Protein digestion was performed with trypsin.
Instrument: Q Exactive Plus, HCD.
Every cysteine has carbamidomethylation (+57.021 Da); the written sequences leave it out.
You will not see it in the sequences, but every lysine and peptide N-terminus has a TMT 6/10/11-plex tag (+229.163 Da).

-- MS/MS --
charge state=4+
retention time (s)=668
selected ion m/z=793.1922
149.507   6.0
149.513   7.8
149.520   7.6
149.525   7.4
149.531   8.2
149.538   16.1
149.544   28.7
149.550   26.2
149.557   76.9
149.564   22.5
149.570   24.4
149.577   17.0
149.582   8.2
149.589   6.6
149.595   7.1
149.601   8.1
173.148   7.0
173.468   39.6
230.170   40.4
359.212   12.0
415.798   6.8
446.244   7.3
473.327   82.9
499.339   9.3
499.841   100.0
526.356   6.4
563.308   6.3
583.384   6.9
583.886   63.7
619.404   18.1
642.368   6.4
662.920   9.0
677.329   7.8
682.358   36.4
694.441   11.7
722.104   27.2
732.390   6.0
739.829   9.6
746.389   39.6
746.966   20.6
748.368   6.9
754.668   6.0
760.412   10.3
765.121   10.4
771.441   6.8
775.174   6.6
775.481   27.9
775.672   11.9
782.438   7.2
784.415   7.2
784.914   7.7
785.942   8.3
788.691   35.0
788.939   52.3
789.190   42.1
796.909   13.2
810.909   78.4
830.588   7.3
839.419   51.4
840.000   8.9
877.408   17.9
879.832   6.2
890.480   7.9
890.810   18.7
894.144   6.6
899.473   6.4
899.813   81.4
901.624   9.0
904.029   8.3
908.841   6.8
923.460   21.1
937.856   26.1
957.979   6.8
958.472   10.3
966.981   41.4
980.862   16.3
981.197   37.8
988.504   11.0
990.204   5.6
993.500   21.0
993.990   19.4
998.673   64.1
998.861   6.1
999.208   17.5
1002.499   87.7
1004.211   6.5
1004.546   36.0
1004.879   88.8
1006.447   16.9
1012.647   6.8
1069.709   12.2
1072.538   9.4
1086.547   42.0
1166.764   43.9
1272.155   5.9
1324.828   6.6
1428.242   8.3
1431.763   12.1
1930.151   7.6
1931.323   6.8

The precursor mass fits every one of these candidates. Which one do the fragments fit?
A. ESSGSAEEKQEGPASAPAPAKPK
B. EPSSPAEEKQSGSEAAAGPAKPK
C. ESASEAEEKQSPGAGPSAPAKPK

Best fit: A

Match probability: 99%
What each peak is: 230.170 [tag ion], 359.212 [b1], 415.798 [y3++], 446.244 [b2], 473.327 [y2], 499.841 [y5++], 526.356 [internal PAK], 583.886 [y7++], 619.404 [y8++], 662.920 [y9++], 677.329 [b5], 682.358 [b9++], 694.441 [internal PAPAK], 722.104 [y15+++], 746.389 [b10++], 746.966 [y11++], 748.368 [b6], 765.121 [y16+++], 775.481 [y12++], 788.691 [precursor-H2O++++], 788.939 [precursor-NH3++++], 789.190 [precursor-NH3++++ iso1], 810.909 [b11++], 830.588 [y3], 839.419 [b12++], 840.000 [y13++], 877.408 [b7], 879.832 [y20+++], 899.813 [b21+++], 901.624 [y4], 904.029 [y14++], 908.841 [y21+++], 923.460 [b14++], 937.856 [y22+++], 957.979 [b15-H2O++], 958.472 [b15-NH3++], 966.981 [b15++], 993.500 [b16-H2O++], 993.990 [b16-NH3++], 998.673 [y5], 1002.499 [b16++], 1006.447 [b8], 1069.709 [y6], 1086.547 [b18++], 1166.764 [y7], 1324.828 [y9]